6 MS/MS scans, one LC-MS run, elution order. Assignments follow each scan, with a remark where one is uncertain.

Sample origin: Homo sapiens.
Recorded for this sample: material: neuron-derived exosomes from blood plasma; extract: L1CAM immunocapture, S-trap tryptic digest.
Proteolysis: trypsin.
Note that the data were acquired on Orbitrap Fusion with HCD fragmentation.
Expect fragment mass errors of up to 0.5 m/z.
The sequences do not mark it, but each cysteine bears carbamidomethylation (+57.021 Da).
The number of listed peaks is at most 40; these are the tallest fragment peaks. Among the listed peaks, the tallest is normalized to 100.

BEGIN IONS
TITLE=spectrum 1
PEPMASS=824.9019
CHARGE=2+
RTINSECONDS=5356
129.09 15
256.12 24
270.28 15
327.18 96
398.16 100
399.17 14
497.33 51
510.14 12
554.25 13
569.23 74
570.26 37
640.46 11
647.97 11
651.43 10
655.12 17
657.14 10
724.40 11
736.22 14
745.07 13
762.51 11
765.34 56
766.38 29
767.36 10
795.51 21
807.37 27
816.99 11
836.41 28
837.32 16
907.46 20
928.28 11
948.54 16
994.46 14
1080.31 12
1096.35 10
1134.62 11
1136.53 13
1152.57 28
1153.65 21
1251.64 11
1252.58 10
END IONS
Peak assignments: y2 +NH at 270.28, y5 +PSD at 569.23, y7 +PV at 765.34, y8 +A at 836.41, y9 +A at 907.46, y10 +S at 994.46, y12 +GT at 1152.57, y13 +V at 1251.64, b2 +[Formyl]-VQ at 256.12, b3 +A at 327.18, b4 +A at 398.16, b5 +V at 497.33, b6 +G at 554.25, y12-H2O at 1134.62, b8-H2O at 724.40, b4 iso1 at 399.17, y5 iso1 at 570.26, y7 iso1 at 766.38, y8 iso1 at 837.32, y12 iso1 at 1153.65, y13 iso1 at 1252.58
Ranked matches:
- [Formyl]-VQAAVGTSAAPVPSDNH, probability 90%
Formula: C69H109N21O26; From protein: Apolipoprotein E (APOE, P02649)

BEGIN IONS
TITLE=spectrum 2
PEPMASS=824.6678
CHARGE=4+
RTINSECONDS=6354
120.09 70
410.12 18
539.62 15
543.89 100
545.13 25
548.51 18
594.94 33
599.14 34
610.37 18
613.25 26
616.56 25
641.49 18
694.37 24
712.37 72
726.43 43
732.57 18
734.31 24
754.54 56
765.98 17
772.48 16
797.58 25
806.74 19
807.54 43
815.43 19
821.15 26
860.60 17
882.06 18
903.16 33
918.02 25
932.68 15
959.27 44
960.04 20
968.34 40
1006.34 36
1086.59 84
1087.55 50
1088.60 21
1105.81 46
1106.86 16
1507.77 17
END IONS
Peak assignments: y7 at 772.48, y8 +C at 932.68, y10 +PG at 1086.59, y10++ at 543.89, b12++ at 616.56, b14 +IY at 1507.77, b14++ at 754.54, b16++ +PN[Deamidated] at 860.60, b19++ +GGT at 968.34, b21++ +FQ at 1105.81, y6-NH3 at 641.49, b6-NH3 at 610.37, b19-H2O++ at 959.27, imm F at 120.09, y10 iso1 at 1087.55
Ranked matches:
- SIGIQKPVGHVDIYPN[Deamidated]GGTFQPGCNIGEAIR, probability 85%
Formula: C145H227N41O45S; From protein: Lipoprotein lipase (LPL, P06858)

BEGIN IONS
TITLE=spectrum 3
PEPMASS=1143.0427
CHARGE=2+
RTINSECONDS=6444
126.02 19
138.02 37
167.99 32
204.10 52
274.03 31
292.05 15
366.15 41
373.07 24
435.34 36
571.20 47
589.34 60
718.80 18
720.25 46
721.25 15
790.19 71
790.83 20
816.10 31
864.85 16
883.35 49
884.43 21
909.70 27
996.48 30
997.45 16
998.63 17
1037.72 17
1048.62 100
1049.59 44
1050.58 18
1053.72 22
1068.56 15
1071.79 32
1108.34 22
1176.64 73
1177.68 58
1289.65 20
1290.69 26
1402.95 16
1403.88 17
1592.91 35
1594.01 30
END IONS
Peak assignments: y3 +PYR at 435.34, y9 at 1048.62, y10 +Q at 1176.64, y11 +I at 1289.65, y12 +L at 1402.95, b4 at 373.07, b6 +SE at 589.34, b7 +M at 720.25, b8 +Y at 883.35, b9 +L at 996.48, y17-H2O++ at 998.63, b2-NH3 at 126.02, b6-H2O at 571.20, b7 iso1 at 721.25, b8 iso1 at 884.43, b9 iso1 at 997.45, y9 iso1 at 1049.59, y10 iso1 at 1177.68, y12 iso1 at 1403.88
Ranked matches:
- [Formyl]-GGETSEMYLIQPDSSVKPYR, probability 40%

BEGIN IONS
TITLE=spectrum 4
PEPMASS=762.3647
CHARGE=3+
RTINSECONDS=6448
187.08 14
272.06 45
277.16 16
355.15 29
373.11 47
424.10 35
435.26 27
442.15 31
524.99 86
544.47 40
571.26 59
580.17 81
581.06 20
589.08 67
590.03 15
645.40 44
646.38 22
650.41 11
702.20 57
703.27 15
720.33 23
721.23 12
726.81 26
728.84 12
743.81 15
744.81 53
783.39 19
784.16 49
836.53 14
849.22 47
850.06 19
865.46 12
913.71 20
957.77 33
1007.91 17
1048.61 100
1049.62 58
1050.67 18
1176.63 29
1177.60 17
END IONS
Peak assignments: y3 +PYR at 435.26, y7 at 836.53, y9 +PD at 1048.61, y9++ at 524.99, y10 +Q at 1176.63, y10++ at 589.08, y11++ +I at 645.40, y12++ +L at 702.20, y13++ +Y at 783.39, y14++ +M at 849.22, y15++ +E at 913.71, y17++ +TS at 1007.91, b3 +[Formyl]-GGE at 272.06, b4 +T at 373.11, b4++ at 187.08, b7 +SEM at 720.33, b4-H2O at 355.15, b6-H2O at 571.26, b5-H2O or b8++ at 442.15, b7 iso1 at 721.23, y9 iso1 at 1049.62, y10 iso1 at 1177.60
Ranked matches:
- [Formyl]-GGETSEMYLIQPDSSVKPYR, probability 85%
Formula: C99H153N25O35S; From protein: Fibrinogen beta chain (FGB, P02675)

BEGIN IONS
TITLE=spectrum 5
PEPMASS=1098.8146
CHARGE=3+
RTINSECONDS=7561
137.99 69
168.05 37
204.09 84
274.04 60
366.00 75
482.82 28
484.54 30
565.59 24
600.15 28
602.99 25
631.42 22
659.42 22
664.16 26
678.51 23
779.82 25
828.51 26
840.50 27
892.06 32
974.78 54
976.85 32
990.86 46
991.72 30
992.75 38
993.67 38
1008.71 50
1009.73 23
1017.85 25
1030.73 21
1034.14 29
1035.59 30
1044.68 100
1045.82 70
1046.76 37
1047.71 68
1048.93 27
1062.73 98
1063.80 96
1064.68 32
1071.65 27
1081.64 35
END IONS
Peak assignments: nothing assigned
Ranked matches: none found

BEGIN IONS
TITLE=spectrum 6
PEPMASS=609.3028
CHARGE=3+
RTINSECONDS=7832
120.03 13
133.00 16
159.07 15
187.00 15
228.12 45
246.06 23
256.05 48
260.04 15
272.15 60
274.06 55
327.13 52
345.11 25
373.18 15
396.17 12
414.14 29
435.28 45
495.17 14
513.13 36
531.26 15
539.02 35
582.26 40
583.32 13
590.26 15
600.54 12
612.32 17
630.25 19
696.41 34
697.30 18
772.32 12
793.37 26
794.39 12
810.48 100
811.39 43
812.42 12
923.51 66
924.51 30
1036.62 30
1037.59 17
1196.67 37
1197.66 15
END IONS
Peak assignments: y2 +PR at 272.15, y3 +Y at 435.28, y4 +F at 582.26, y5 +N at 696.41, y6 +N at 810.48, y7 +L at 923.51, y8 +L at 1036.62, y9 +C at 1196.67, b3 +[Formyl]-SGT at 274.06, b4 +A at 345.11, b6 +SV at 531.26, b7 +V at 630.25, b8++ +C at 396.17, y6-NH3 at 793.37, b3-H2O at 256.05, b4-H2O at 327.13, b5-H2O at 414.14, b7-H2O at 612.32, b8-H2O at 772.32, a3 at 246.06, imm F at 120.03, y4 iso1 at 583.32, y5 iso1 at 697.30, y6-NH3 iso1 at 794.39, y6 iso1 at 811.39, y7 iso1 at 924.51, y8 iso1 at 1037.59, y9 iso1 at 1197.66
Ranked matches:
- [Formyl]-SGTASVVCLLNNFYPR, probability 85%
Formula: C80H124N22O25S